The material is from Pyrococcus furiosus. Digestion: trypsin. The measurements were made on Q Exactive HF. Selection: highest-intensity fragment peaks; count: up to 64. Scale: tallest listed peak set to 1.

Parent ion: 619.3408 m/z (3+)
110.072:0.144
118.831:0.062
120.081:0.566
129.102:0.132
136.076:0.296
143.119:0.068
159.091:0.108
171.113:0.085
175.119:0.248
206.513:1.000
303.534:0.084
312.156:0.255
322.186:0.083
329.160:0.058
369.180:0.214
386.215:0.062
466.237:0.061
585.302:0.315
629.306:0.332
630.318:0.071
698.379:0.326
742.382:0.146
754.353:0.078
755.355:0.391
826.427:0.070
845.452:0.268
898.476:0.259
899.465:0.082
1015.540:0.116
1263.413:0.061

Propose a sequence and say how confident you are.
RLEADIFIGVIYYQR (99%)

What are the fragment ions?
mz,ion
120.081,imm. F
136.076,imm. Y
143.119,IG-CO internal
171.113,IG internal
175.119,y1
466.237,y3
585.302,b5
629.306,y4
698.379,b6
742.382,y5
845.452,b7
898.476,y7
1015.540,b9

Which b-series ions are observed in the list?
b5, b6, b7 and b9.

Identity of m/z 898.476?
Assignment for m/z 898.476: y7, i.e. the last 7 residues (GVIYYQR), charge 1+.

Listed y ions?
y1, y3, y4, y5 and y7.